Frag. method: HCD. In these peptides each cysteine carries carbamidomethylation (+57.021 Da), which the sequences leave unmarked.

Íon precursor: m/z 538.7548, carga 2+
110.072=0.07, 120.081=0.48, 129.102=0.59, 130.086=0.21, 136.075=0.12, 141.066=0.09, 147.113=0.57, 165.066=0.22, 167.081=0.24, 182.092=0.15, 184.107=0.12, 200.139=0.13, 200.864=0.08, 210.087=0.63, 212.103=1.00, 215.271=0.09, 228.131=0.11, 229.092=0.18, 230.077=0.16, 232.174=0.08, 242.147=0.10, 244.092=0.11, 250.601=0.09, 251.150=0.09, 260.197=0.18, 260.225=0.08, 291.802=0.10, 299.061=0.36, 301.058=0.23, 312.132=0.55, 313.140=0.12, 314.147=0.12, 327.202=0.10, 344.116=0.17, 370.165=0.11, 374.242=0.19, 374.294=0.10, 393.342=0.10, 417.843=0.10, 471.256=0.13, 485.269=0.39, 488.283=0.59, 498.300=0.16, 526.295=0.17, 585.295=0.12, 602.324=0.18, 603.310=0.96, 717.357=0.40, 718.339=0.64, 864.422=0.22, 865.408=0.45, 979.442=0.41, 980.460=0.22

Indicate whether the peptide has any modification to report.
Yes, this peptide has deamidation on N5.

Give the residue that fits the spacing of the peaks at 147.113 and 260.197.
The distance between the peaks is 113.084, which fits the residue mass of leucine or isoleucine (L/I), 113.084.

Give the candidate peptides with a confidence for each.
PNFDN(+0.98)NNIK
Certainty: high
Lower-ranked matches: none

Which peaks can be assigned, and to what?
y(1) 147.113
y(2) 260.197
y(3) 374.242
y(4) 488.283
y(5) 603.310
y(6) 718.339
y(7) 865.408
y(8) 979.442
b(2) 212.103
y(1)-H2O 129.102
y(1)-NH3 130.086
y(4)-NH3 471.256
a(2) 184.107
internal NN 229.092
internal N(+0.98)N 230.077
imm. F 120.081

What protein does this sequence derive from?
DnaJ homolog subfamily B member 11 (DNAJB11, Q9UBS4), residues 307 to 315.

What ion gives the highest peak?
m/z: 212.103 | Ion: b(2) | Description: the first 2 residues (PN), charge 1+

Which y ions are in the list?
y1, y2, y3, y4, y5, y6, y7 and y8.